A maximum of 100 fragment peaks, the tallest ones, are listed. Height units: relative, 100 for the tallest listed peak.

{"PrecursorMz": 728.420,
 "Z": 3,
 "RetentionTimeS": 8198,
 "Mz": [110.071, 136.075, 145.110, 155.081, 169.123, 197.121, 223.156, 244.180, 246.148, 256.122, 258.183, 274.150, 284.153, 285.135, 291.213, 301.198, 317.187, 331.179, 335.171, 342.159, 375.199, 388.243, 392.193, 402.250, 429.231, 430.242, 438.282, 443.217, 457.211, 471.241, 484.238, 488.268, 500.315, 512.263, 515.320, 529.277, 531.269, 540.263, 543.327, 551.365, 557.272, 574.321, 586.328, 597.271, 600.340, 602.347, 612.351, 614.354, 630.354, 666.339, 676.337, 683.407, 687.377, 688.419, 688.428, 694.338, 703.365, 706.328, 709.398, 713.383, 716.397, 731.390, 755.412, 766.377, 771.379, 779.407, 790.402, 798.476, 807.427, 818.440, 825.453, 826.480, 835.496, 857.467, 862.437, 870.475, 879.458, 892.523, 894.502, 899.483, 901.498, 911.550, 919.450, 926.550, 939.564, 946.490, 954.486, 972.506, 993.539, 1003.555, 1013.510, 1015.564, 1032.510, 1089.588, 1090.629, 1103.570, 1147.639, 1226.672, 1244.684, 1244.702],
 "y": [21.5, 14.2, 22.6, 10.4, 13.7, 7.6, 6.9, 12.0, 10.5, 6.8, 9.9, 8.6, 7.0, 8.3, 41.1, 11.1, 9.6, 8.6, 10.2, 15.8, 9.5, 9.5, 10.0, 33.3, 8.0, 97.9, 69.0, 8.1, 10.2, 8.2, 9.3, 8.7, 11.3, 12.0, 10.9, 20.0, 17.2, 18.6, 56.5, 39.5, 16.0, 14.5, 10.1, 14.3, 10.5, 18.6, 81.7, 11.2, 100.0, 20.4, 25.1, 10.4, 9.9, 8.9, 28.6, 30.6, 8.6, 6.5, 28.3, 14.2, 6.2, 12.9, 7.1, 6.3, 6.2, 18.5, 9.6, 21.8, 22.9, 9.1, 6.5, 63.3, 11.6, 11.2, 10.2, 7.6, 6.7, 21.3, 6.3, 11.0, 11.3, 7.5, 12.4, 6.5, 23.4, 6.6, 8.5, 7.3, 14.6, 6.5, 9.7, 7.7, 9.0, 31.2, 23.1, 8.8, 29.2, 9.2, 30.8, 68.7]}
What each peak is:
291.21  y1
438.28  y2
551.37  y3
688.43  y4
835.50  y5
892.52  y6
1090.63  y8
1147.64  y9
574.32  y9(2+)
1244.68  y10
244.18  b1
301.20  b2
430.24  b3
543.33  b4
630.35  b5
826.48  b7
939.56  b8
1226.67  y10-H2O
612.35  b5-H2O
709.40  b6-H2O
402.25  a3
155.08  PG internal
285.14  FH internal
342.16  GFH internal
557.27  PGPTGF internal
110.07  immonium H
145.11  intact tag
Sequence: (itraq4)-VGEISPVIPGPTGFHIFK(itraq4) (prob. 99%)
Modified residues: an iTRAQ 4-plex tag on the N-terminus and an iTRAQ 4-plex tag on K18 | Monoisotopic mass: 2182.2394 Da | Explained intensity: 51% | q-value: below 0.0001 | Order taken from the database: P6-V7, P11-T12

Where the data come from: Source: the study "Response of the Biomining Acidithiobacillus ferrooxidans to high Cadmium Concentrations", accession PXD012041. The sample under study is from Acidithiobacillus ferrooxidans ATCC 53993. Digested with trypsin. The instrument in this experiment was TripleTOF 5600.